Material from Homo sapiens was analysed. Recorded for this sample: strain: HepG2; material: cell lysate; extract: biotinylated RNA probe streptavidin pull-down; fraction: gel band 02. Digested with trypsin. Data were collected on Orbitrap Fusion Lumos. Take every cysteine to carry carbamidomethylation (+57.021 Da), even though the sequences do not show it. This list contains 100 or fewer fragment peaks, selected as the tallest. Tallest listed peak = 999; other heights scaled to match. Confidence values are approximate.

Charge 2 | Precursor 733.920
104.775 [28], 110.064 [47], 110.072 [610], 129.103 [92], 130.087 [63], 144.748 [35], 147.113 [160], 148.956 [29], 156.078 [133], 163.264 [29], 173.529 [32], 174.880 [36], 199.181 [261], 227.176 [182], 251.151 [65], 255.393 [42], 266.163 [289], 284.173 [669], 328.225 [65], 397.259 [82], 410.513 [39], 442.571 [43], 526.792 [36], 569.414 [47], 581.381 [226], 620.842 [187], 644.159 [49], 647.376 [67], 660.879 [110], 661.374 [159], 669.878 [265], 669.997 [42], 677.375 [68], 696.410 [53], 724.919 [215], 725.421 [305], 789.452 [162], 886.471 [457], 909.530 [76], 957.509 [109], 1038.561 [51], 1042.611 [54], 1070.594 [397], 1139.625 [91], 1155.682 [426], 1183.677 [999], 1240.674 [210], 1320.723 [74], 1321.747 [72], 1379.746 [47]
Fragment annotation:
- y1 +K, 147.113
- y2 +H, 284.173
- y3 +I, 397.259
- y5 +AL, 581.381
- y6 +N[Deamidated], 696.410
- y8 +GR, 909.530
- y9 +E, 1038.561
- y10 +T, 1139.625
- y11 +T, 1240.674
- y11^2+, 620.842
- y12^2+ +L, 677.375
- b2 +IL, 227.176
- b3 +T, 328.225
- b8, 886.471
- b9 +A, 957.509
- b10 +L, 1070.594
- b11 +I, 1183.677
- b12 +H, 1320.723
- b12^2+, 660.879
- y1-18, 129.103
- y1-17, 130.087
- y2-18, 266.163
- b10-18^2+, 526.792
- a2, 199.181
- a11, 1155.682
- prec-18^2+, 724.919
- prec-17^2+, 725.421
- int IH, 251.151
- Imm-H, 110.072
- b12^2+ isotope, 661.374
Matches: {"ILTTEGRN[Deamidated]ALIHK": "high"}
Calculated monoisotopic mass: 1465.8253 Da; Explained intensity: 84%; Backbone bonds with an ion: 11 of 12; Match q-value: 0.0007; From protein: ATP-dependent RNA helicase A (DHX9, Q08211); Taxon: Homo sapiens; Neutral mass: 1465.825 Da